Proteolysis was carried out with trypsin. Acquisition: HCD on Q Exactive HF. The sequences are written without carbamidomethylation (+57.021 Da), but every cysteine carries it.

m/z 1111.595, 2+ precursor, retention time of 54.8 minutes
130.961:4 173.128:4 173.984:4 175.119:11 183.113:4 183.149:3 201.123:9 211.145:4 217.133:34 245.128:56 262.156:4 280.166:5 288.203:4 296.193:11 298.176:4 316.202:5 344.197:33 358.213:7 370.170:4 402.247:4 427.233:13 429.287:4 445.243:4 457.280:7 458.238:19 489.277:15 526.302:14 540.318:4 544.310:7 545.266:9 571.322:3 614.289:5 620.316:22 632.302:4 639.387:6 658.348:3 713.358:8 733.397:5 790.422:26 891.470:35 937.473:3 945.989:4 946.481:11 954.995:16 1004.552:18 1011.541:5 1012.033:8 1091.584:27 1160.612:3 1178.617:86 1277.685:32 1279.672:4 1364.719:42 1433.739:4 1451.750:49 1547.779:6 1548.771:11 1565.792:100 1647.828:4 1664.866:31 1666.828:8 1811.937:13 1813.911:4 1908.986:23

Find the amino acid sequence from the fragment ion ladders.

The precursor is at m/z 1111.595, its charge is 2+, and its neutral mass is 2221.175 Da.

Series: y; read from: C-terminus; start: water plus a proton (19.018):
y1 175.119: +156.101 = R
y2 288.203: +113.084 = L/I
y3 402.247: +114.044 = N
y4 489.277: +87.030 = S
y5 620.316: +131.039 = M
y6 733.397: +113.081 = L/I
y7 790.422: +57.025 = G
y8 891.470: +101.048 = T
y9 1004.552: +113.082 = L/I
y10 1091.584: +87.032 = S
y11 1178.617: +87.033 = S
y12 1277.685: +99.068 = V
y13 1364.719: +87.034 = S
y14 1451.750: +87.031 = S
y15 1565.792: +114.042 = N
y16 1664.866: +99.074 = V
y17 1811.937: +147.071 = F
y18 1908.986: +97.049 = P
The last y ion falls 313.20 short of MH+, which corresponds to residues left unassigned

The steps fix [313.20]PFVNSSVSSLTGLMSNLR, where a mass stands for residues that they leave open. Any L could be I.

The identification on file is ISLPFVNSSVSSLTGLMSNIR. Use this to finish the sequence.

ISL accounts for the 313.20 gap (calc. 313.200).
The peptide's calculated mass is 2221.178 Da.

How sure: 99%
Peaks accounted for: 173.128 = a2+; 175.119 = y1+; 183.113 = b2-H2O+; 183.149 = int. LP-CO; 201.123 = b2+; 211.145 = int. LP; 217.133 = int. PF-CO; 245.128 = int. PF; 280.166 = int. SLP-H2O; 288.203 = y2+; 296.193 = b3-H2O+; 298.176 = int. SLP; 344.197 = int. PFV; 358.213 = int. LPF; 402.247 = y3+; 445.243 = int. SLPF; 457.280 = int. LPFV; 458.238 = int. PFVN; 489.277 = y4+; 540.318 = b5-H2O+; 620.316 = y5+; 632.302 = int. PFVNSS; 639.387 = b6-H2O+; 733.397 = y6+; 790.422 = y7+; 891.470 = y8+; 945.989 = y18-H2O++; 946.481 = y18-NH3++; 954.995 = y18++; 1004.552 = y9+; 1011.541 = y19++; 1091.584 = y10+; 1160.612 = y11-H2O+; 1178.617 = y11+; 1277.685 = y12+; 1364.719 = y13+; 1433.739 = y14-H2O+; 1451.750 = y14+; 1547.779 = y15-H2O+; 1548.771 = y15-NH3+; 1565.792 = y15+; 1647.828 = y16-NH3+; 1664.866 = y16+; 1811.937 = y17+; 1908.986 = y18+